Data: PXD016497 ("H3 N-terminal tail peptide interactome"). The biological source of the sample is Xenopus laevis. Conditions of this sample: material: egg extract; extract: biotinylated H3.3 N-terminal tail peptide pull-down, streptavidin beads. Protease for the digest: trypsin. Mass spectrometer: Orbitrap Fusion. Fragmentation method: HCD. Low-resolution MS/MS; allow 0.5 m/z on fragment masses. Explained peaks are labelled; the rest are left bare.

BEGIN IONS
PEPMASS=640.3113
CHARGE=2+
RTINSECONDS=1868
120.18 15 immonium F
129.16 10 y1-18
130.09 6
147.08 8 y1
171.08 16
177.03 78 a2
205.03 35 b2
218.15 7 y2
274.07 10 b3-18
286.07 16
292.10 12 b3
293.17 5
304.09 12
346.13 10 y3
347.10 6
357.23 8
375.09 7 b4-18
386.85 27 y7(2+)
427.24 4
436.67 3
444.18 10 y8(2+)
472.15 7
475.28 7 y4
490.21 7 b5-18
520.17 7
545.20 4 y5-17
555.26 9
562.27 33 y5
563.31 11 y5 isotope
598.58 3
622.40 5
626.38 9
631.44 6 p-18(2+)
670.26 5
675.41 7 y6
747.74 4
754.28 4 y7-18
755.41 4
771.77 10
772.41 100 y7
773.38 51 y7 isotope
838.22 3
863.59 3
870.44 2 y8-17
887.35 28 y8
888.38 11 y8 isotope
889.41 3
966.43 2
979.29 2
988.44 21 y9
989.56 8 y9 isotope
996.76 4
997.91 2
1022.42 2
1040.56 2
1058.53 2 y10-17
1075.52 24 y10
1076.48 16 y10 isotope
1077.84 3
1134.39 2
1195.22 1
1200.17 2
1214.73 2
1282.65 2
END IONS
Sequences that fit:
1. GFSTDPISEQAK | 99%
Modifications: none
Formula: C55H86N14O21
Calculated monoisotopic mass: 1278.6092 Da
Precursor error: -0.9 ppm
Cleavages seen: 10 of 11
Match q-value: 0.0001
Order not shown by the fragments: G1-F2